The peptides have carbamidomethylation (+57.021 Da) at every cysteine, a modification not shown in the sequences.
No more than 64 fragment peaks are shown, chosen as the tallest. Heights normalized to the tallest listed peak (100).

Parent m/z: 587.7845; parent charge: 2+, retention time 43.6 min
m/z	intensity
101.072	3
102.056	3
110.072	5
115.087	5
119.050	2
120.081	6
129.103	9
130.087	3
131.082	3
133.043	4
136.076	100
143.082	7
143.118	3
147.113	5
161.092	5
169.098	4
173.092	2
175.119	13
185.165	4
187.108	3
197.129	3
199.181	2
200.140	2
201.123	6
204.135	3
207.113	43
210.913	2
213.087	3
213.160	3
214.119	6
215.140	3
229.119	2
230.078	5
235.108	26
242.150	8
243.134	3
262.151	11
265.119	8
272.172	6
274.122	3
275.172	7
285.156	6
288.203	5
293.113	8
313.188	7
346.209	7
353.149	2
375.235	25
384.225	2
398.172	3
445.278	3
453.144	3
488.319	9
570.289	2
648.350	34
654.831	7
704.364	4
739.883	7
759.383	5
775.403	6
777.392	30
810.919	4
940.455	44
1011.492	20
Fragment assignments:
102.056 → Imm-E
133.043 → Imm-C(cam)
136.076 → Imm-Y
175.119 → y1
201.123 → internal IS
207.113 → a2
235.108 → b2
262.151 → y2
265.119 → internal YE-CO
274.122 → internal CL
293.113 → internal YE
375.235 → y3
398.172 → b3
453.144 → internal YEC
488.319 → y4
648.350 → y5
759.383 → y6-H2O
777.392 → y6
940.455 → y7
1011.492 → y8
Sequence: YAYECLISR - very strong
Modified residues: only the fixed ones | Chemical formula: C52H79N13O16S | Calculated monoisotopic mass: 1173.5488 Da | Error: +4.8 ppm | Bond coverage: 8 of 8 | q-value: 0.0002 | Protein match: Uncharacterized protein LOC116300186 (LOC116300186, A0A6P8I8H0) | Observed mass: 1173.554 Da

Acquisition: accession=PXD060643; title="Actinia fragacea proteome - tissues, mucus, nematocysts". The sample analysed here came from Actinia fragacea. Experimental condition: extract: SDT buffer protein extract, trypsin digest. The sample was digested using trypsin. Instrument and fragmentation method: Q Exactive HF, HCD.